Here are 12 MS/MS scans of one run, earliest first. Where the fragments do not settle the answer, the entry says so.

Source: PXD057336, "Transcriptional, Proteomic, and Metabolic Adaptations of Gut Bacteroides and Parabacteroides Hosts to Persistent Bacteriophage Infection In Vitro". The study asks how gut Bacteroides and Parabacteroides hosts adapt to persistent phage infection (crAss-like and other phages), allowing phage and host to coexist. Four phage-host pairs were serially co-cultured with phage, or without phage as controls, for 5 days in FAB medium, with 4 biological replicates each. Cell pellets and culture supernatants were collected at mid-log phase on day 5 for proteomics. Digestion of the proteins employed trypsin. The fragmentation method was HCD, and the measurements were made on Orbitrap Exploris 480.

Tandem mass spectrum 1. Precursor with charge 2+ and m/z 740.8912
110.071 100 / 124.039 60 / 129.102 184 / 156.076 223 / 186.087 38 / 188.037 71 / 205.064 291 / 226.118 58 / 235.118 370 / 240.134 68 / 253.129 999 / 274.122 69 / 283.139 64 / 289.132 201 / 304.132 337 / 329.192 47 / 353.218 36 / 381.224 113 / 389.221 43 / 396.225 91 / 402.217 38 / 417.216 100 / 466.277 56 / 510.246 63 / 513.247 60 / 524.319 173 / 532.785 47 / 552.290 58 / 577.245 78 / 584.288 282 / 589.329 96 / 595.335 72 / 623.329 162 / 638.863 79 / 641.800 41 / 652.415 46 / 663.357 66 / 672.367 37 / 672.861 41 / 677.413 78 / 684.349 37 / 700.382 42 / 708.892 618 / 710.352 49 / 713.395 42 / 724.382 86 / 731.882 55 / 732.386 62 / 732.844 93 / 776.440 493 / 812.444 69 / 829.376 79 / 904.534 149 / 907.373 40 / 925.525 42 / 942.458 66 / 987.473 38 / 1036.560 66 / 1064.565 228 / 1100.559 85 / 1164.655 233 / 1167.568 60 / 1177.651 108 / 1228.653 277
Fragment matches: 110.07: imm(H) | 156.08: y1 | 186.09: int(GQ) | 205.06: b2 | 235.12: y2-H2O | 240.13: b3-CH4SO | 253.13: y2 | 274.12: int(LC[Carbamidomethyl]) | 283.14: int(PGQ) | 289.13: int(C[Carbamidomethyl]K) | 304.13: b3 | 353.22: b4-CH4SO | 381.22: y3 | 389.22: a4 | 396.23: int(PGQI) | 402.22: int(LC[Carbamidomethyl]K) | 417.22: b4 | 513.25: b5-CH4SO | 524.32: int(PGQIK) | 532.79: y9 2+ | 577.25: b5 | 589.33: y10 2+ | 638.86: y11 2+ | 663.36: b12 2+ | 708.89: prec-CH4SO 2+ | 731.88: prec-H2O 2+ | 732.39: prec-H2O 2+ 13C | 776.44: y7 | 904.53: y8 | 987.47: b9 | 1036.56: b10-CH4SO | 1064.57: y9 | 1100.56: b10 | 1164.66: b11-CH4SO | 1177.65: y10 | 1228.65: b11
What it could be: {"GM[Oxidation]VLC[Carbamidomethyl]KPGQIKPH": "99%"}
Formula: C64H109N19O17S2; Calculated monoisotopic mass: 1479.7690 Da; Bond coverage: 9 of 12

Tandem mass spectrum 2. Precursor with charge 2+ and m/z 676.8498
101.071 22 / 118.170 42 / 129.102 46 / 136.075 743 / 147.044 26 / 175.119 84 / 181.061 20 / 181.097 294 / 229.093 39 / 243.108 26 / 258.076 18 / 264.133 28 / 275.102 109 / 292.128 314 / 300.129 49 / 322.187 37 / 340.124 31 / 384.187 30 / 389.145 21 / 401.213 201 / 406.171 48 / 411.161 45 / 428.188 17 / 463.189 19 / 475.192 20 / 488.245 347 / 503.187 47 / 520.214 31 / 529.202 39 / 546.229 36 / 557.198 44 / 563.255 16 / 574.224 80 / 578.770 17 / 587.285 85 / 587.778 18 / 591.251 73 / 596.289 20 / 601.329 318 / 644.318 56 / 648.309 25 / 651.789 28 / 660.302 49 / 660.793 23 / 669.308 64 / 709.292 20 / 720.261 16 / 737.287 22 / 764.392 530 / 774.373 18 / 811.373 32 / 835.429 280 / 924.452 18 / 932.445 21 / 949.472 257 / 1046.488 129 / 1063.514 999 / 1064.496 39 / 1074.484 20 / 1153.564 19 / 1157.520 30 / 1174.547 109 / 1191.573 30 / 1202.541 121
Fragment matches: 101.07: imm(Q) | 136.08: imm(Y) | 175.12: y1 | 322.19: y2 | 648.31: y5 | 811.37: y6 | 924.45: y7 | 1153.56: y9
What it could be: {"KATQIYPNDFR": "65%", "another sequence or form": "35%"}

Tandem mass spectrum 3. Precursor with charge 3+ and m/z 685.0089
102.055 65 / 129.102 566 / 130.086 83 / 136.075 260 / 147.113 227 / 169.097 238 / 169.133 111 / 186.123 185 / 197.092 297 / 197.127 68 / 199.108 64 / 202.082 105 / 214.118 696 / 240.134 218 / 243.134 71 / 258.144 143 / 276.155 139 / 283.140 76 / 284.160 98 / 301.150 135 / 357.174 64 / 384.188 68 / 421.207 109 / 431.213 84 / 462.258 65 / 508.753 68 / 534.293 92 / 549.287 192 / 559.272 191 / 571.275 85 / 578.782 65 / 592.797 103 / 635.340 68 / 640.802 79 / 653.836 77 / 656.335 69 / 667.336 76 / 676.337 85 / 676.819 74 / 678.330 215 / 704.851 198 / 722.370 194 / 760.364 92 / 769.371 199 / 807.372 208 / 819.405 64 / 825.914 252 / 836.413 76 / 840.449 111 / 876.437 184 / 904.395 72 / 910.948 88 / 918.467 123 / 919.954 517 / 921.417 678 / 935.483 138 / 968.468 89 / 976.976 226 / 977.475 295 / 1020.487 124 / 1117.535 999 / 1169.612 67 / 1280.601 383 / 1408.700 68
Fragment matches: 102.06: imm(E) | 129.10: y1-H2O | 130.09: y1-NH3 | 136.08: imm(Y) | 147.11: y1 | 169.13: int(PV-CO) | 186.12: a2 | 197.09: b2-NH3 | 197.13: int(PV) | 202.08: int(NS) | 214.12: b2 | 243.13: int(LE) | 258.14: y2-H2O | 276.16: y2 | 283.14: b3-H2O | 301.15: b3 | 384.19: b4-H2O | 421.21: int(EKY) | 431.21: int(STLE) | 462.26: y4 | 534.29: int(LEKY) | 549.29: y5 | 559.27: y10 2+ | 640.80: y11 2+ | 678.33: y6 | 704.85: y12 2+ | 760.36: y13-H2O 2+ | 769.37: y13 2+ | 807.37: y7 | 825.91: y14 2+ | 876.44: y15 2+ | 904.40: y8-NH3 | 910.95: y16-H2O 2+ | 919.95: y16 2+ | 921.42: y8 | 935.48: b8 | 968.47: y17-NH3 2+ | 976.98: y17 2+ | 977.48: y17 2+ 13C | 1020.49: y9 | 1117.54: y10 | 1280.60: y11 | 1408.70: y12
What it could be: {"VNSTLEKYPVNEESSVEK selected as M+1": "99%"}
Formula: C88H142N22O34; Calculated monoisotopic mass: 2051.0059 Da; Bond coverage: 16 of 17

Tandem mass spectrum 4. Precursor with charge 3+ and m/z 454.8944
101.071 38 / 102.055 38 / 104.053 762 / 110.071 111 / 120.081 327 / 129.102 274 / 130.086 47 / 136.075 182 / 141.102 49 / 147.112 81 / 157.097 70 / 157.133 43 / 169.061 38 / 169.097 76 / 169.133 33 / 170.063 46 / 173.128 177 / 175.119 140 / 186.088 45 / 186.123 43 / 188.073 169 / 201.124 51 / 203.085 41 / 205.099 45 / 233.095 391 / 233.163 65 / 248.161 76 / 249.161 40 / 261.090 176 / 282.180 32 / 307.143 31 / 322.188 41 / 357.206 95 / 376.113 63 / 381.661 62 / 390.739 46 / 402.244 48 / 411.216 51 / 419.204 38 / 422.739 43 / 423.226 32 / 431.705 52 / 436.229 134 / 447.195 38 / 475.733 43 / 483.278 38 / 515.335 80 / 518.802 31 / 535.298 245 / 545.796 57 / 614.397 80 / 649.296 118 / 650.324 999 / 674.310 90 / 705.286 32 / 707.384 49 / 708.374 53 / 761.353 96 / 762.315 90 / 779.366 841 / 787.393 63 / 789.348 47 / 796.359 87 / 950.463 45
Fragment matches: no assignments
What it could be: no confident match

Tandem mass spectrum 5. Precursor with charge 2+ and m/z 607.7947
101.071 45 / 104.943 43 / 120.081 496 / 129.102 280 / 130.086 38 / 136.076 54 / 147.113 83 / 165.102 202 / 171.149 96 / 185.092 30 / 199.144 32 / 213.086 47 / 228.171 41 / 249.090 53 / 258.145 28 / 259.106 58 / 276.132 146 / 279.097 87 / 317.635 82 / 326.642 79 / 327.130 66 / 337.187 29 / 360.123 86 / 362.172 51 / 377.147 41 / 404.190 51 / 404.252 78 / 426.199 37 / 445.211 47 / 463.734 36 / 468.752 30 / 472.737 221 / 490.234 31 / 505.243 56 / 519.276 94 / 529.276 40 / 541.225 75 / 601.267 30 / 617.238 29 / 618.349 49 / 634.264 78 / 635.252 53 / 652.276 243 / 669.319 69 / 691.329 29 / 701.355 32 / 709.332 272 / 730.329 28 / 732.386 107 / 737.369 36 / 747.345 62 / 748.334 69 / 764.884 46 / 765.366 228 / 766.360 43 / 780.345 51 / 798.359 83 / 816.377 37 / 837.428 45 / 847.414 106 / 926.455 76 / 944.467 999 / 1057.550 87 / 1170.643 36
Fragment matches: 120.08: imm(F) | 129.10: y1-H2O | 130.09: y1-NH3 | 136.08: imm(Y) | 147.11: y1 | 279.10: b2 | 468.75: y8 2+ | 691.33: y6-H2O | 709.33: y6 | 837.43: y7
What it could be: {"YDVKPGFTC[Carbamidomethyl]K": "75%", "another sequence or form": "25%"}

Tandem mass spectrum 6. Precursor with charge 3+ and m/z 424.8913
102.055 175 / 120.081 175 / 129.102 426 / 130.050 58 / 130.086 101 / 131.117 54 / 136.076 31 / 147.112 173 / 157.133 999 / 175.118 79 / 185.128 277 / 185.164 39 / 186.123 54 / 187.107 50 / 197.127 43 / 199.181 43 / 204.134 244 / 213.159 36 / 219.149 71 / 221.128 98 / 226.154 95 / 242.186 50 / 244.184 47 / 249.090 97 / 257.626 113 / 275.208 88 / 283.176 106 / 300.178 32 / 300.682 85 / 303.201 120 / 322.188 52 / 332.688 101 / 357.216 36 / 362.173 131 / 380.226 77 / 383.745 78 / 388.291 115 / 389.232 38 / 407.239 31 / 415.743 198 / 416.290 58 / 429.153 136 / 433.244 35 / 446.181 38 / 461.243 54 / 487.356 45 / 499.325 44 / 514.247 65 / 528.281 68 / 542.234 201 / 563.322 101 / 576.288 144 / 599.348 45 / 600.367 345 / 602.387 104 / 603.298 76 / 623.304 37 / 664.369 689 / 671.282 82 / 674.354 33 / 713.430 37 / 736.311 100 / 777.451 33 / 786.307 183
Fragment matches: 102.06: imm(E) | 129.10: y1-H2O | 130.09: y1-NH3 | 147.11: y1 | 244.18: y4 2+ | 275.21: y2 | 357.22: y6-H2O 2+ | 388.29: y3 | 429.15: b3 | 487.36: y4 | 514.25: a4 | 542.23: b4 | 602.39: y5 | 671.28: b5 | 786.31: b6
What it could be: {"C[Pyro-carbamidomethyl]REIEDVIKK": "70%", "another sequence or form": "30%"}

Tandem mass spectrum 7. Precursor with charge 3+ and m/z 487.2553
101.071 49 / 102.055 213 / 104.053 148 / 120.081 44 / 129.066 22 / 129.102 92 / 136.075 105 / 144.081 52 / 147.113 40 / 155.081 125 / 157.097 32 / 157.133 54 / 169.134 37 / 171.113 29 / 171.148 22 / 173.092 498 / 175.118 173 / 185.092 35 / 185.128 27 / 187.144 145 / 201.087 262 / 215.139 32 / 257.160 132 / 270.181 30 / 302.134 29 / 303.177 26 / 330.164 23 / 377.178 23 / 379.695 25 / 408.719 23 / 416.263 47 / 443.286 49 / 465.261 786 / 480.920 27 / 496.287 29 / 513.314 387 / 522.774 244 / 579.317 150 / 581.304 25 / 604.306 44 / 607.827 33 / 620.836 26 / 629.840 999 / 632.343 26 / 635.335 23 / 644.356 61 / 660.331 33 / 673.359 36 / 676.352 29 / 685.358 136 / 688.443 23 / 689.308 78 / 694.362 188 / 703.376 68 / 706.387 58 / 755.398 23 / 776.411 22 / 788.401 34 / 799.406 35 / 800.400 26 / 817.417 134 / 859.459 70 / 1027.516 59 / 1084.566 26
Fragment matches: 102.06: imm(E) | 173.09: a2 | 175.12: y1 | 187.14: int(TI-CO) | 201.09: b2 | 215.14: int(TI) | 302.13: b3 | 330.16: int(TID) | 408.72: y6 2+ | 465.26: y7 2+ | 480.92: prec-H2O 3+ | 522.77: y8 2+ | 579.32: y9 2+ | 620.84: y10-H2O 2+ | 629.84: y10 2+ | 660.33: y5 | 685.36: y11-H2O 2+ | 694.36: y11 2+ | 799.41: y6-NH3 | 1027.52: y8-NH3
What it could be: {"AETIDIRELNER selected as M+1": "99%"}
Formula: C60H103N19O23; Calculated monoisotopic mass: 1457.7474 Da; Bond coverage: 8 of 11

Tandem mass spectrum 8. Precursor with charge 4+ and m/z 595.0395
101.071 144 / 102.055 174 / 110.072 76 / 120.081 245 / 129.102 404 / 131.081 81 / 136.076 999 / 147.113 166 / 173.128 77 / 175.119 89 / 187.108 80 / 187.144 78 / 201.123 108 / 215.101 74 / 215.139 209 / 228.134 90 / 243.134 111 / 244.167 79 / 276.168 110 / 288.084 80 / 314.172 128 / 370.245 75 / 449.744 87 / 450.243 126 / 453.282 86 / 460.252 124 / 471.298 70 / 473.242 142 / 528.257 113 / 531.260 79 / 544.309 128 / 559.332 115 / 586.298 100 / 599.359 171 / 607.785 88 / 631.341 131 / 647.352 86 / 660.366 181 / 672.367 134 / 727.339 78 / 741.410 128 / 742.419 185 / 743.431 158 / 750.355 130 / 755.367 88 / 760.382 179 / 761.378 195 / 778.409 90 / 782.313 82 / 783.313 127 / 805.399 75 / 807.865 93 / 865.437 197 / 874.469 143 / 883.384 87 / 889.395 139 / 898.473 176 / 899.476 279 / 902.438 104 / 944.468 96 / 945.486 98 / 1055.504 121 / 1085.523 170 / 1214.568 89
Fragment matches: 101.07: imm(Q) | 102.06: imm(E) | 120.08: b2-H2O 2+ | 129.10: y1-H2O | 136.08: imm(Y) | 147.11: y1 | 288.08: int(DGD) | 370.25: b3 | 453.28: b4-H2O | 471.30: b4 | 544.31: y5 | 599.36: b5 | 607.79: y11 2+ | 631.34: y6 | 750.36: y14 2+ | 761.38: y7-NH3 | 778.41: y7 | 807.87: y15 2+ | 865.44: y8 | 889.40: y16 2+ | 1085.52: y10 | 1214.57: y11
What it could be: {"KQLTQYDGDIEGYSFSPDGKK selected as M+1": "99%"}
Formula: C105H158N26O37; Calculated monoisotopic mass: 2375.1281 Da; Bond coverage: 12 of 20

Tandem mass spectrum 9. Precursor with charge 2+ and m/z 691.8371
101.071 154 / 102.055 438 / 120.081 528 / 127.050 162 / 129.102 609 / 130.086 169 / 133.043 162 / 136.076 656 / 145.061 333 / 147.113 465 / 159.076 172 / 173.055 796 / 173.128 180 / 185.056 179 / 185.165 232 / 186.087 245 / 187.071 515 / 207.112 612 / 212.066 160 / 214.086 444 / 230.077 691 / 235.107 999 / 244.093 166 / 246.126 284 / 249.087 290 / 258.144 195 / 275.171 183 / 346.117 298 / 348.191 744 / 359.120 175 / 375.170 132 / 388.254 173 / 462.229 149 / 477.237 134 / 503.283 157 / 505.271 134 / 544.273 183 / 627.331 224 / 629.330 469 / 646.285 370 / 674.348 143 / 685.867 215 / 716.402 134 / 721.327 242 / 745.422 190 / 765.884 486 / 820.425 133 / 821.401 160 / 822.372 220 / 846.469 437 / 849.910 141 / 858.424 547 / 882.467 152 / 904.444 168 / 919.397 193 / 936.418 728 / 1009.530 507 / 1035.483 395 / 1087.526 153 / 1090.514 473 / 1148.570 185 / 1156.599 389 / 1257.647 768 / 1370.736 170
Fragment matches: 129.10: y1-H2O | 130.09: y1-NH3 | 136.08: imm(Y) | 147.11: y1 | 207.11: a2 | 235.11: b2 | 348.19: b3 | 462.23: y5 | 544.27: b5-NH3 | 721.33: y7 | 822.37: y8 | 919.40: y9-NH3 | 936.42: y9 | 1035.48: b9 | 1148.57: y11
What it could be: {"AYLVNTGW[Oxidation]NGSGK": "70%", "another sequence or form": "30%"}

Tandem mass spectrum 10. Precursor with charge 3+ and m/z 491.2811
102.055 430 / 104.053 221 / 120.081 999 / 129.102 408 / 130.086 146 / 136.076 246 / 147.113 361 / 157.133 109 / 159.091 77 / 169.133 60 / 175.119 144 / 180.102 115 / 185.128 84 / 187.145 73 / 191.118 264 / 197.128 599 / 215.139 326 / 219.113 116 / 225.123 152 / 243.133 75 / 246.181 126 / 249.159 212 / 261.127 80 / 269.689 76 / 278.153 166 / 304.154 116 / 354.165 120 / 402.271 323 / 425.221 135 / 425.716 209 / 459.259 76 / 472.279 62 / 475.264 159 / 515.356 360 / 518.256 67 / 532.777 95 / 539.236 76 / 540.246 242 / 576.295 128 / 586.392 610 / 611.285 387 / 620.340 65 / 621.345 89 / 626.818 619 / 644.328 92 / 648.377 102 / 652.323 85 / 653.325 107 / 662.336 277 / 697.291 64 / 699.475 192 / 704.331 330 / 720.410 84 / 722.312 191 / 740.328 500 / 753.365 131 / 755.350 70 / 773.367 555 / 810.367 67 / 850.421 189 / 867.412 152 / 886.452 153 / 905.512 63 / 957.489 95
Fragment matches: 102.06: imm(E) | 129.10: y1-H2O | 130.09: y1-NH3 | 147.11: y1 | 246.18: y2 | 402.27: y4 | 472.28: b4 | 515.36: y5 | 586.39: y6 | 644.33: b6 | 699.48: y7 | 755.35: b7-H2O | 773.37: b7 | 886.45: b8 | 957.49: b9
What it could be: {"KTLEN[Deamidated]GEIALGVVK": "95%"}
Formula: C65H114N16O22; Calculated monoisotopic mass: 1470.8294 Da; Bond coverage: 8 of 13

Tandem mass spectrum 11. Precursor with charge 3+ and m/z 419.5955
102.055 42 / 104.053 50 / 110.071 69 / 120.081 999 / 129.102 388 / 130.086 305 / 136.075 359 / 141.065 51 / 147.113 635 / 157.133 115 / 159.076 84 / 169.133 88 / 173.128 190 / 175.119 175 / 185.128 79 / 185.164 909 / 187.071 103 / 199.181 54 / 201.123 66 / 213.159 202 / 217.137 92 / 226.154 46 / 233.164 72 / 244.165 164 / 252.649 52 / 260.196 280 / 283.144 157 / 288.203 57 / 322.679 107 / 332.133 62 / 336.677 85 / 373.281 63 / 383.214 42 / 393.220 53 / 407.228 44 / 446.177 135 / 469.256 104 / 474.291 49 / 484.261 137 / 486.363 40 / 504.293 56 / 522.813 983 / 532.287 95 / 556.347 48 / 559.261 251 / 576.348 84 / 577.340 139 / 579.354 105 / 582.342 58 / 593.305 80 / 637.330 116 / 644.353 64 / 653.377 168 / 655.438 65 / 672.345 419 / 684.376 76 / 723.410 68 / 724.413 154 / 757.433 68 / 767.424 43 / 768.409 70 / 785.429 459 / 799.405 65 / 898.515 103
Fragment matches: 110.07: imm(H) | 129.10: y1-H2O | 130.09: y1-NH3 | 147.11: y1 | 185.16: a2 | 213.16: b2 | 260.20: y2 | 332.13: int(PD[Dehydrated]H) | 373.28: y3 | 407.23: b4 | 446.18: int(PD[Dehydrated]HN) | 474.29: y8 2+ | 486.36: y4 | 522.81: y9 2+ | 559.26: int(PD[Dehydrated]HNL) | 579.35: y10 2+ | 672.35: int(PD[Dehydrated]HNLL)
What it could be: {"VLPD[Dehydrated]HNLLLIK": "85%", "another sequence or form": "15%"}
Formula: C60H101N15O14; Calculated monoisotopic mass: 1255.7652 Da; Bond coverage: 8 of 10

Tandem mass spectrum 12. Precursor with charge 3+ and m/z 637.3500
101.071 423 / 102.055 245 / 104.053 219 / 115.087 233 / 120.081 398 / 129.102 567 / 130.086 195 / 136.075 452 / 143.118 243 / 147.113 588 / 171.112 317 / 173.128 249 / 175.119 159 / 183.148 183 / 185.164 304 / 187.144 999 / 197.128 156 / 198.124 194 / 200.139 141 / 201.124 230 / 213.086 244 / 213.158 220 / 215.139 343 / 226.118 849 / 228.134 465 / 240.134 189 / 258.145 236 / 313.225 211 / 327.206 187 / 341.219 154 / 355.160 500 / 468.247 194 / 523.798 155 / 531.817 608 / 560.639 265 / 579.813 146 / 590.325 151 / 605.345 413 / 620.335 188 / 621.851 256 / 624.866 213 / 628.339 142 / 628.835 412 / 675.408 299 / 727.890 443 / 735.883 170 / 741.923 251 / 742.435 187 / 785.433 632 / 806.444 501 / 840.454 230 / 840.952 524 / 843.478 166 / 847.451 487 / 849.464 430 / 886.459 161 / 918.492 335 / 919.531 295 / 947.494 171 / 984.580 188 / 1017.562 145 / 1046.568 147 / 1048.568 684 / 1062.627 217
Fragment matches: 102.06: imm(E) | 129.10: y1-H2O | 130.09: y1-NH3 | 143.12: a2 | 147.11: y1 | 171.11: b2 | 200.14: a3 | 228.13: b3 | 258.15: y2-H2O | 313.23: a4 | 341.22: b4 | 621.85: y11 2+ | 675.41: y6 | 735.88: y13 2+ | 785.43: y14 2+
What it could be: {"LGGIVP[Oxidation]DPEEIVSALKEK": "35%", "another sequence or form": "65%"}